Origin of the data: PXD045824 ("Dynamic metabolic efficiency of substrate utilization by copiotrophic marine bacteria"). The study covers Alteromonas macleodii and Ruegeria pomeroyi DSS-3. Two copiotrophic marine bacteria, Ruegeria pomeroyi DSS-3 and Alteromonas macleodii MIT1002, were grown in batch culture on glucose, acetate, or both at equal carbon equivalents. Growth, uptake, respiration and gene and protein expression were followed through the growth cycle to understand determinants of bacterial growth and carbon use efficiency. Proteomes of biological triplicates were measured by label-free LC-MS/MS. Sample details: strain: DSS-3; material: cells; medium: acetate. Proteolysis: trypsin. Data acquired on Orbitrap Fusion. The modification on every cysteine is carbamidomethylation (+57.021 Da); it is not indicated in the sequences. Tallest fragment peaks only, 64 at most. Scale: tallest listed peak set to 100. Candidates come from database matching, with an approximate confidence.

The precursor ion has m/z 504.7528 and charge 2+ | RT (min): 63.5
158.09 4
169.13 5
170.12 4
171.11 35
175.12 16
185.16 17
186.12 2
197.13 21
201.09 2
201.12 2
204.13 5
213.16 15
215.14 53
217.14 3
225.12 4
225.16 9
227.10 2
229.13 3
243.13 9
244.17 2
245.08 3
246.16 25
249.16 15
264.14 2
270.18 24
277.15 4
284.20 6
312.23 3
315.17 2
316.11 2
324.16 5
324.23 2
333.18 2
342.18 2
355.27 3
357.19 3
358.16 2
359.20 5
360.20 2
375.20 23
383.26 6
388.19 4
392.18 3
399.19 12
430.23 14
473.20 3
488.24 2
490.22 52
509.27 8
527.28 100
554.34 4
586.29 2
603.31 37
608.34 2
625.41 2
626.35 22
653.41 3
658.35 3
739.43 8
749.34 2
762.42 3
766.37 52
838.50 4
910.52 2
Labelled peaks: 175.12 y(1) +R, 246.16 y(2) +A, 375.20 y(3) +E, 490.22 y(4) +D, 603.31 y(5) +L, 766.37 y(6) +Y, 243.13 b(2) +EI, 158.09 y(1)-NH3, 229.13 y(2)-NH3, 357.19 y(3)-H2O, 473.20 y(4)-NH3, 586.29 y(5)-NH3, 749.34 y(6)-NH3, 225.12 b(2)-H2O, 388.19 b(3)-H2O, 215.14 a(2), 201.09 int. EA, 245.08 int. DE, 249.16 int. IY-CO, 277.15 int. IY, 316.11 int. DEA, 392.18 int. YLD
Sequence: EIYLDEAR (confidence 65%) / EIYIDEAR (confidence 30%)
The I/L forms fit the peaks equally well.
Probably mixed in: VAVIVPPEGK, 2+, precursor 504.81. Ions: 171.11 b(2), 204.13 y(2), 270.18 b(3), 333.18 y(3), 383.26 b(4), 430.23 y(4), 527.28 y(5), 626.35 y(6), 739.43 y(7), 838.50 y(8)